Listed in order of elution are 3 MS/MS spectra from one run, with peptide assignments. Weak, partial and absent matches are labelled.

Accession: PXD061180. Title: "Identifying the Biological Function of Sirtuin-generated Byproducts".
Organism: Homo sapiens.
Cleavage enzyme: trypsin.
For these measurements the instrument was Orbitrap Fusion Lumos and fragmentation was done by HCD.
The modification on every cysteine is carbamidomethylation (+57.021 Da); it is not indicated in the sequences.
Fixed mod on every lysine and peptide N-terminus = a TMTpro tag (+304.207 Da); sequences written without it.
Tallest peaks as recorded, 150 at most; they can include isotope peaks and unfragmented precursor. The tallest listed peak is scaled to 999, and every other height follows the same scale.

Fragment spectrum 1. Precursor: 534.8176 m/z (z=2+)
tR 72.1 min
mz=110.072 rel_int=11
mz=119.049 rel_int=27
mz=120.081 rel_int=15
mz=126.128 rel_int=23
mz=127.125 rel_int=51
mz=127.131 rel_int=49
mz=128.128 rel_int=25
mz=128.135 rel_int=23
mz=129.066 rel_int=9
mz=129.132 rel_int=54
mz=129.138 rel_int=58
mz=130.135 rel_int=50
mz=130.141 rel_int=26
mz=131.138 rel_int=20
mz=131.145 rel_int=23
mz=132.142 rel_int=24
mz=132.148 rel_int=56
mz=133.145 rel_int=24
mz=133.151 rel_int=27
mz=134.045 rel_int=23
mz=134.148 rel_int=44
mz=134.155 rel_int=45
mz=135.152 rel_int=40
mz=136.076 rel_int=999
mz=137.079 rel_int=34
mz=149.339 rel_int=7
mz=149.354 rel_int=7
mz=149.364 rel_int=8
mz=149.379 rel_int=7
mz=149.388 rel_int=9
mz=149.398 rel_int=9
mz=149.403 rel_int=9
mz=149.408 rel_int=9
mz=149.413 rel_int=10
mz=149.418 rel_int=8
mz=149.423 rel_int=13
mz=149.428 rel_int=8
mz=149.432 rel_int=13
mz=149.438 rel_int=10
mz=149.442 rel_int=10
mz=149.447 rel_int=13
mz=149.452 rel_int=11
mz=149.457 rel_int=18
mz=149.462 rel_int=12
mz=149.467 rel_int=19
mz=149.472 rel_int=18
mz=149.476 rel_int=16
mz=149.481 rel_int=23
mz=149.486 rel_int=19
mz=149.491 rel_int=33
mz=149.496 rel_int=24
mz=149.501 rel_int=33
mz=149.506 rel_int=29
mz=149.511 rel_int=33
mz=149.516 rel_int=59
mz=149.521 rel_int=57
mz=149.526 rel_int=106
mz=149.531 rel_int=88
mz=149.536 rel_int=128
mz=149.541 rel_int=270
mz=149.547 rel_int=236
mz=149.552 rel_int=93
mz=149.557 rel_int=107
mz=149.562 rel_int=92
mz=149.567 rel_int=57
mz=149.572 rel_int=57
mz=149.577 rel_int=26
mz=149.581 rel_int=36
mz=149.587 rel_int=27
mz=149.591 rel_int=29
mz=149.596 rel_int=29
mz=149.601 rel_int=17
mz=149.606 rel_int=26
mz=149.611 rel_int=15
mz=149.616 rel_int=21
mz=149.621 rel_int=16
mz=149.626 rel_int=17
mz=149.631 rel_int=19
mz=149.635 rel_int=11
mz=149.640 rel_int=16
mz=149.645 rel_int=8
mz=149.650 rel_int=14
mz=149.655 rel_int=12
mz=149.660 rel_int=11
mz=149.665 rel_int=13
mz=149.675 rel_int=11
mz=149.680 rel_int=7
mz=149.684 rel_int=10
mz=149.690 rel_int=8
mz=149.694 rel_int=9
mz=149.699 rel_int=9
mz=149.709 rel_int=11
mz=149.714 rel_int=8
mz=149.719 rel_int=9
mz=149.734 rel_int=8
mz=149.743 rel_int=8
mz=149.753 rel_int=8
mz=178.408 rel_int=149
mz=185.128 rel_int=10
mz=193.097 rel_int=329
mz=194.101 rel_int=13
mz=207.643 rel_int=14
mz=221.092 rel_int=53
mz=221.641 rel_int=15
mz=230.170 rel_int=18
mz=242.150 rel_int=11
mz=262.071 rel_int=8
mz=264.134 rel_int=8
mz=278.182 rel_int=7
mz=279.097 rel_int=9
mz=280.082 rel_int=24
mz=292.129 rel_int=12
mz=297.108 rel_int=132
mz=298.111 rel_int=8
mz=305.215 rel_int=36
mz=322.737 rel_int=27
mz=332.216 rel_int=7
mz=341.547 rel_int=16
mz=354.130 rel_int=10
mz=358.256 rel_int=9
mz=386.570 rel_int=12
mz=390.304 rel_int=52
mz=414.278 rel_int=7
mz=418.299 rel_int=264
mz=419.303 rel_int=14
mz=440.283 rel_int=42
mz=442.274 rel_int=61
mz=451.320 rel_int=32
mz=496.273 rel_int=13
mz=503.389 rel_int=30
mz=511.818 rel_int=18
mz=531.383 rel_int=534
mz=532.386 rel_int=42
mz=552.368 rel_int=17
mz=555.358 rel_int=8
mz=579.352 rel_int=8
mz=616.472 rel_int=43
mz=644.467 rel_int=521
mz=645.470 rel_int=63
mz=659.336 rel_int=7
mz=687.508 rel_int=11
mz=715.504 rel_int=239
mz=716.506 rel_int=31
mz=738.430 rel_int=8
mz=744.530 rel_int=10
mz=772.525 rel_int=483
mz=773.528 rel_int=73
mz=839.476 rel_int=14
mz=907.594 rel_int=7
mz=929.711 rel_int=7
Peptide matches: {"LLIAGYD": "more likely than not, 80%", "LLLAGYD": "less likely, 10%"}
Mass alone cannot separate the I and L versions.
Precursor neutral mass: 1067.621 Da
Peak annotations, assuming the first: tag reporter at 126.128, tag reporter at 127.125, tag reporter at 127.131, tag reporter at 128.128, tag reporter at 128.135, int. AG at 129.066, tag reporter at 129.132, tag reporter at 129.138, tag reporter at 130.135, tag reporter at 130.141, tag reporter at 131.138, tag reporter at 131.145, tag reporter at 132.142, tag reporter at 132.148, tag reporter at 133.145, tag reporter at 133.151, tag reporter at 134.148, tag reporter at 134.155, tag reporter at 135.152, Y immonium at 136.076, Y immonium M+1 at 137.079, int. IA at 185.128, int. GY-CO at 193.097, int. GY-CO M+1 at 194.101, int. GY at 221.092, int. IAG at 242.150, y2-H2O+ at 279.097, int. AGY at 292.129, y2+ at 297.108, y2+ M+1 at 298.111, tag ion at 305.215, y3+ at 354.130, a1+ at 390.304, b1+ at 418.299, b1+ M+1 at 419.303, a2+ at 503.389, b2+ at 531.383, b2+ M+1 at 532.386, a3+ at 616.472, b3+ at 644.467, b3+ M+1 at 645.470, a4+ at 687.508, b4+ at 715.504, b4+ M+1 at 716.506, a5+ at 744.530, b5+ at 772.525, b5+ M+1 at 773.528

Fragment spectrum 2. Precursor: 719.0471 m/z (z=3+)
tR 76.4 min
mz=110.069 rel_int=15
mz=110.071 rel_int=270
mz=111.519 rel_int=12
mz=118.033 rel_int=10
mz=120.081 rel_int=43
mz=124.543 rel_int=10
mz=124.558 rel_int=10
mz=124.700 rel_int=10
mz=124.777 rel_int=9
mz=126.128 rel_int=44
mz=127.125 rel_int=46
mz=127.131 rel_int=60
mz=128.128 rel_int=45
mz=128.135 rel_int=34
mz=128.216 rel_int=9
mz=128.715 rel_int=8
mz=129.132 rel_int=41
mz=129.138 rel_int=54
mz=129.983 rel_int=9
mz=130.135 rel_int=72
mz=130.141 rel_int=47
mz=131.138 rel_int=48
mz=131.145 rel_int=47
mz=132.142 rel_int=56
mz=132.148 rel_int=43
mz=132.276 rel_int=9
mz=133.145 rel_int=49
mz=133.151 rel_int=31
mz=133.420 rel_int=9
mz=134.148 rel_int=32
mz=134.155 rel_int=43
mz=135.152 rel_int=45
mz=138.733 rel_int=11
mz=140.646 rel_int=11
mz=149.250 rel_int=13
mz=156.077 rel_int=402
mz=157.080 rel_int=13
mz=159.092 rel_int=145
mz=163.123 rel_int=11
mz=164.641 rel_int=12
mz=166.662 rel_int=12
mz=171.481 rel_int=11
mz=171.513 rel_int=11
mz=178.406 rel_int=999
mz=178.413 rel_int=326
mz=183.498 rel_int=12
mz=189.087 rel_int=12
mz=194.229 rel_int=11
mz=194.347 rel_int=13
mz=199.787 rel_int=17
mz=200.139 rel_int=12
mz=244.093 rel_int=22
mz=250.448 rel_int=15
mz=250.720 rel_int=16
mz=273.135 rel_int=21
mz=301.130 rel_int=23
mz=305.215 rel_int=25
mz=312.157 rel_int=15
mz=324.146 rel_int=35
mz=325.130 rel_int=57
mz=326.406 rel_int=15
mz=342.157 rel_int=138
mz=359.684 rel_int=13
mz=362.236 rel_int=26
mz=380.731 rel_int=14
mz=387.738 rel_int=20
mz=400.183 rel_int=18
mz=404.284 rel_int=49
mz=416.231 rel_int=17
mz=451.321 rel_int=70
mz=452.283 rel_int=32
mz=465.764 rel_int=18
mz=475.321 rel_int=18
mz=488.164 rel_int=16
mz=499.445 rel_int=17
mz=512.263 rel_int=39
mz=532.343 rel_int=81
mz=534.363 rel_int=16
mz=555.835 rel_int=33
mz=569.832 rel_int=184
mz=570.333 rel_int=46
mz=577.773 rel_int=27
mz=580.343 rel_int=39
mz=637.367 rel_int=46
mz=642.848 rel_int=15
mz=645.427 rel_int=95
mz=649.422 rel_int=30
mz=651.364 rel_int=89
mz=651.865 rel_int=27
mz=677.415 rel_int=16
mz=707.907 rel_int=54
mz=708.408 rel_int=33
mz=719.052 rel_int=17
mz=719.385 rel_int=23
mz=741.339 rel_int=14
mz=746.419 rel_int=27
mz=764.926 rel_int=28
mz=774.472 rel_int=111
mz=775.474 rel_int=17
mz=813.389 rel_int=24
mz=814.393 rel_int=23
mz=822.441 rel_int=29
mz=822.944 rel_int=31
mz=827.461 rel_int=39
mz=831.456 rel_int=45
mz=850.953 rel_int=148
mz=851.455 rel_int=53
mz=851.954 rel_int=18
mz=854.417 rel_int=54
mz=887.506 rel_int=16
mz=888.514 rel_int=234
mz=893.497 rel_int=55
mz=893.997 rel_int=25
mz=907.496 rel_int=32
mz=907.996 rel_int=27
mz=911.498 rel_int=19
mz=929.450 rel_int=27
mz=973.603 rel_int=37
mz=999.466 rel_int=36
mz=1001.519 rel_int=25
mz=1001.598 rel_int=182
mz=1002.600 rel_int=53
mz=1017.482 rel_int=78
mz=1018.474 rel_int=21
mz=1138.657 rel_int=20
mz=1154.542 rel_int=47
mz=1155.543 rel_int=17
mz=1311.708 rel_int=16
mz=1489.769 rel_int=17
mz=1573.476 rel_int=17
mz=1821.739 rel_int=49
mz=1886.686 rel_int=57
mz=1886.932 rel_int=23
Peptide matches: {"GIGIENIHYLNDGLWH": "almost certain, 99%"}
Monoisotopic mass: 2154.1183 Da; Share of listed intensity explained: 59%; Backbone bonds with an ion: 15 of 15; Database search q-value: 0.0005; Precursor neutral mass: 2154.119 Da
Peak annotations: H immonium at 110.071, tag reporter at 126.128, tag reporter at 127.125, tag reporter at 127.131, tag reporter at 128.128, tag reporter at 128.135, tag reporter at 129.132, tag reporter at 129.138, tag reporter at 130.135, tag reporter at 130.141, tag reporter at 131.138, tag reporter at 131.145, tag reporter at 132.142, tag reporter at 132.148, tag reporter at 133.145, tag reporter at 133.151, tag reporter at 134.148, tag reporter at 134.155, tag reporter at 135.152, y1+ at 156.077, y1+ M+1 at 157.080, W immonium at 159.092, int. EN at 244.093, int. HY-CO at 273.135, int. HY at 301.130, tag ion at 305.215, y2-H2O+ at 324.146, y2+ at 342.157, b1+ at 362.236, int. LNDG at 400.183, b2+ at 475.321, y4+ at 512.263, b3+ at 532.343, b8++ at 569.832, b8++ M+1 at 570.333, y9++ at 577.773, b9-NH3++ at 642.848, b4+ at 645.427, b9++ at 651.364, b9++ M+1 at 651.865, b10++ at 707.907, b10++ M+1 at 708.408, precursor+++ at 719.052, precursor+++ M+1 at 719.385, y6+ at 741.339, b11++ at 764.926, b5+ at 774.472, b5+ M+1 at 775.474, b12++ at 822.441, b12++ M+1 at 822.944, b13++ at 850.953, b13++ M+1 at 851.455, b13++ M+2 at 851.954, y7+ at 854.417, b6+ at 888.514, b14++ at 907.496, b14++ M+1 at 907.996, a7+ at 973.603, y8-H2O+ at 999.466, b7+ at 1001.598, b7+ M+1 at 1002.600, y8+ at 1017.482, b8+ at 1138.657, y9+ at 1154.542, y9+ M+1 at 1155.543

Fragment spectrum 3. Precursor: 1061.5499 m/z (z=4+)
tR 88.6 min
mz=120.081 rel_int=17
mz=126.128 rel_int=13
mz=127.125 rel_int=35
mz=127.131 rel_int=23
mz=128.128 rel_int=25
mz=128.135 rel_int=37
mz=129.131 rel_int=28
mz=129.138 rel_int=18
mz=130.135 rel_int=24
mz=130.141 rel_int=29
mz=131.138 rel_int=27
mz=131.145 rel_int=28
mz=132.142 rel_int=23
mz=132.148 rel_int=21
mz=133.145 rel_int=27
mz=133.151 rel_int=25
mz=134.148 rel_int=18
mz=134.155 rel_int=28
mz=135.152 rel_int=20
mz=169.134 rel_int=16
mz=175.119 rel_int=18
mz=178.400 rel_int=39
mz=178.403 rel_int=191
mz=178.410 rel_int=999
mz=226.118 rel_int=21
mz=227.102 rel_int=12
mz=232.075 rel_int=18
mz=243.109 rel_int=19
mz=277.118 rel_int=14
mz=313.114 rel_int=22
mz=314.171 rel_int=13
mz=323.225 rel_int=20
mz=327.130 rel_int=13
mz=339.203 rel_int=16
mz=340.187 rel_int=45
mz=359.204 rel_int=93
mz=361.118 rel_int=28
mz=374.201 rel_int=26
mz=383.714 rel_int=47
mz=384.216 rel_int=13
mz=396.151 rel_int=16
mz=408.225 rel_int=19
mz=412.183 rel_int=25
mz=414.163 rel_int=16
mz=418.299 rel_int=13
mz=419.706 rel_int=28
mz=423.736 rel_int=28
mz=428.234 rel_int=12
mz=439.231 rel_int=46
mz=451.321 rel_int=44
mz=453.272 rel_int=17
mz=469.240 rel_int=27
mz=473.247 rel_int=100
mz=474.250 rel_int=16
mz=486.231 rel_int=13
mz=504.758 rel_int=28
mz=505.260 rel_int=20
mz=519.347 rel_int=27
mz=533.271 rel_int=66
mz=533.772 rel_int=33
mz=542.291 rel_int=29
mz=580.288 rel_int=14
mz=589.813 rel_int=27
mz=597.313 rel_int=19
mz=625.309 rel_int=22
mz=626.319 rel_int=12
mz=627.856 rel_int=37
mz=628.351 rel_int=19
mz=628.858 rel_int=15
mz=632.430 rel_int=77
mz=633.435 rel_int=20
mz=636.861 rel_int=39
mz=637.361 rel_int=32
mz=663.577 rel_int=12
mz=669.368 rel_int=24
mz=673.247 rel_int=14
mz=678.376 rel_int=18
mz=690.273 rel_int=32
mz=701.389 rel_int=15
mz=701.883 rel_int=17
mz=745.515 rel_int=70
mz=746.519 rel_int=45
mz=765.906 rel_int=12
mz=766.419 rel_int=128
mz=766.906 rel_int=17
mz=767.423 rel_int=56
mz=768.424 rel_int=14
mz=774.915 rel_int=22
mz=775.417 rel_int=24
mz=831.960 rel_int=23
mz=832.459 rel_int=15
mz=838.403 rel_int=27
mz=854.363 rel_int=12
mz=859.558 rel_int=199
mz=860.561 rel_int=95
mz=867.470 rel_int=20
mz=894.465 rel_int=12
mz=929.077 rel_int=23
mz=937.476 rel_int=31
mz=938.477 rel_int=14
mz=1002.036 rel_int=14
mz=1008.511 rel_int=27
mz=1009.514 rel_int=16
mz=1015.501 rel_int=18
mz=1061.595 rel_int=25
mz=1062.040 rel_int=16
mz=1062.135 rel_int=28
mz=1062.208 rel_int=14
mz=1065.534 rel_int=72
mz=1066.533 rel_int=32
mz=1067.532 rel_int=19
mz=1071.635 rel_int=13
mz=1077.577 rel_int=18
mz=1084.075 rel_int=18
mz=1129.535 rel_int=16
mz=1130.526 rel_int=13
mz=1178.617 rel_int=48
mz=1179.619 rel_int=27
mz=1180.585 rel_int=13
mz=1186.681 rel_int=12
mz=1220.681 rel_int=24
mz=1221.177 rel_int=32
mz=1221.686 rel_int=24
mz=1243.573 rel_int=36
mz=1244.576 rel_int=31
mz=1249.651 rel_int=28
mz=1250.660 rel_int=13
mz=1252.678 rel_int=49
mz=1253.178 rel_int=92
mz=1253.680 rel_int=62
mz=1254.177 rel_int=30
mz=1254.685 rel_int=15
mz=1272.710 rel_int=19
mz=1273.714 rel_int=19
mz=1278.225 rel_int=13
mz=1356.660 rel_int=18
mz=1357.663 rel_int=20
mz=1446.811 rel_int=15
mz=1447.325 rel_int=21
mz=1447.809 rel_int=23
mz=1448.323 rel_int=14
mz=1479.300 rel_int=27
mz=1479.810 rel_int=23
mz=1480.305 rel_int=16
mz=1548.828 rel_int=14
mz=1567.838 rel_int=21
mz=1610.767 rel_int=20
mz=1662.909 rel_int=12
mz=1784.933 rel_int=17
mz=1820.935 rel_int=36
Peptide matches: {"TLILNPDNSFEILVDQSVVNSGNLLNDM[Oxidation]TPPVNPSR": "highly likely, 90%"}
Monoisotopic mass: 4242.1803 Da; Share of listed intensity explained: 36%; Backbone bonds with an ion: 16 of 35; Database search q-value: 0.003; Precursor neutral mass: 4242.170 Da
Peak annotations: F immonium at 120.081, tag reporter at 126.128, tag reporter at 127.125, tag reporter at 127.131, tag reporter at 128.128, tag reporter at 128.135, tag reporter at 129.131, tag reporter at 129.138, tag reporter at 130.135, tag reporter at 130.141, tag reporter at 131.138, tag reporter at 131.145, tag reporter at 132.142, tag reporter at 132.148, tag reporter at 133.145, tag reporter at 133.151, tag reporter at 134.148, tag reporter at 134.155, tag reporter at 135.152, y1+ at 175.119, int. NPD at 327.130, y3+ at 359.204, y7++ at 383.714, y7++ M+1 at 384.216, int. PPVN at 408.225, int. PDNS at 414.163, y4+ at 473.247, y4+ M+1 at 474.250, b2+ at 519.347, b3+ at 632.430, b3+ M+1 at 633.435, y6+ at 669.368, int. PDNSFE at 690.273, b4+ at 745.515, b4+ M+1 at 746.519, y7+ at 766.419, y7+ M+1 at 767.423, y7+ M+2 at 768.424, b5+ at 859.558, b5+ M+1 at 860.561, y8+ at 867.470, y10-CH4SO+ at 1065.534, y10-CH4SO+ M+1 at 1066.533, y10-CH4SO+ M+2 at 1067.532, b7+ at 1071.635, y10+ at 1129.535, y11+ at 1243.573, y11+ M+1 at 1244.576, b9+ at 1272.710, b9+ M+1 at 1273.714, y12+ at 1356.660, y12+ M+1 at 1357.663, b11+ at 1548.828